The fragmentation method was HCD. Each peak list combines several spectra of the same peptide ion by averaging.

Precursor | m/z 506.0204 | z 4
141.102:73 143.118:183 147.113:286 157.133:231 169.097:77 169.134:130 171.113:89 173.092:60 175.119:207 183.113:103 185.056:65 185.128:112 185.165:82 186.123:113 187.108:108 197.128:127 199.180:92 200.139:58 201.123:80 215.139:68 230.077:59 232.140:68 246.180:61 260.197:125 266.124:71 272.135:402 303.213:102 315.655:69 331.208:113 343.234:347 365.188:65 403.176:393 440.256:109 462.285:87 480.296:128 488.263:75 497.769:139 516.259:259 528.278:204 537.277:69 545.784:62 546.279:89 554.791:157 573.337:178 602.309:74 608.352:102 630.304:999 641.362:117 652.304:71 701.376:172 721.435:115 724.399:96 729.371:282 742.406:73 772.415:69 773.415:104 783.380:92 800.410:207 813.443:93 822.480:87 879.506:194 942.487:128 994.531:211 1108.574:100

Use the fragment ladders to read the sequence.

Precursor at m/z 506.0204 and 4+, hence neutral mass 2020.052 Da.

For the y series, read from the C-terminus and start from water plus a proton (19.018):
y1 147.113: +128.095 = K
y2 246.180: +99.067 = V
y3 343.234: +97.054 = P
y4 480.296: +137.062 = H
y5 608.352: +128.056 = Q
y6 721.435: +113.083 = L/I
y7 822.480: +101.045 = T
y8 879.506: +57.026 = G
y9 994.531: +115.025 = maybe D
y10 1108.574: +114.043 = N
Final y -> MH+: 912.49 = a gap, left open

b series read N-terminus first; origin at a proton (1.007):
b2 272.135: +271.128 = possibly D + R (order not shown)
b3 403.176: +131.041 = M
b4 516.259: +113.083 = L/I
b5 630.304: +114.045 = N
b6 729.371: +99.067 = V
b7 800.410: +71.039 = A

Given the precursor mass, the b ion at 800.410 and the y ion at 1108.574 break bonds that are 113.08 apart: L/I

What the steps support is <271.128>MLNVALN<115.025>GTLQHPVK; they leave the rest open. Each L may be isoleucine.

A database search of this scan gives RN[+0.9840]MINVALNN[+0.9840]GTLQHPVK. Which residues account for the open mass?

- RN[+0.9840]: calculated 271.128, observed 271.128
- N[+0.9840]: calculated 115.027, observed 115.025
Peptide mass: 2020.052 Da (calculated).

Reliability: confident
Peaks accounted for: 630.304 = b5; 272.135 = b2; 403.176 = b3; 343.234 = y3; 147.113 = y1; 729.371 = b6; 516.259 = b4; 157.133 = internal AL-CO; 994.531 = y9; 800.410 = b7; 879.506 = y8; 143.118 = internal VA-CO; 701.376 = a6; 554.791 = y10^2+; 497.769 = y9^2+; 169.134 = internal PV-CO; 480.296 = y4; 197.128 = internal PV; 721.435 = y6; 185.128 = internal AL; 440.256 = y8^2+; 608.352 = y5; 1108.574 = y10; 783.380 = b7-NH3; 171.113 = internal VA; 546.279 = y10-NH3^2+; 822.480 = y7; 462.285 = y4-H2O; 488.263 = a4; 602.309 = a5; 266.124 = internal QH; 315.655 = b5^2+; 772.415 = a7; 215.139 = internal TL; 365.188 = b6^2+; 545.784 = y10-H2O^2+; 246.180 = y2; 230.077 = internal NN[+0.9840]